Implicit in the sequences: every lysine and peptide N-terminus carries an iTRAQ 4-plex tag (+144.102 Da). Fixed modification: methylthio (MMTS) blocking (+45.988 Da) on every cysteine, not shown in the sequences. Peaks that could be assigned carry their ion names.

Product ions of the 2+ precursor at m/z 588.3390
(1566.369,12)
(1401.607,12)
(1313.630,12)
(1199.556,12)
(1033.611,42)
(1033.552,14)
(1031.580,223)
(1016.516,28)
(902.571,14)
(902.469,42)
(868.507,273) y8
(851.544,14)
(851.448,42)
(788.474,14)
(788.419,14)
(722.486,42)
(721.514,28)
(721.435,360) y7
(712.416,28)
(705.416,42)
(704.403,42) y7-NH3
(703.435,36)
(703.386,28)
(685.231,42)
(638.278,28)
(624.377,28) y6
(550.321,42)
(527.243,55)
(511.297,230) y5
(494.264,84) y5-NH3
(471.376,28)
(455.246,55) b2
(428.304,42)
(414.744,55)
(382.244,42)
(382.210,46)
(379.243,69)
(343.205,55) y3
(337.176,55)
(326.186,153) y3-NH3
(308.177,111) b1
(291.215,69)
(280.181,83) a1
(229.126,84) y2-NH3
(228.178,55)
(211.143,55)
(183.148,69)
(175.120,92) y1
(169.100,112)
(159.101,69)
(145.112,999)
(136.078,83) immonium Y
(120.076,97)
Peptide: YFPLPAPAR [99%]
Elemental formula: C55[13C]3H86N13[15N]O12
Precursor error: +1.2 ppm
Matched intensity: 39%
Cleavages seen: 6 of 8
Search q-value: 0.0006
Species: Corchorus olitorius

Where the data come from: This one is from Corchorus olitorius. The sample was digested using trypsin. What were the spectra measured on? TripleTOF 6600.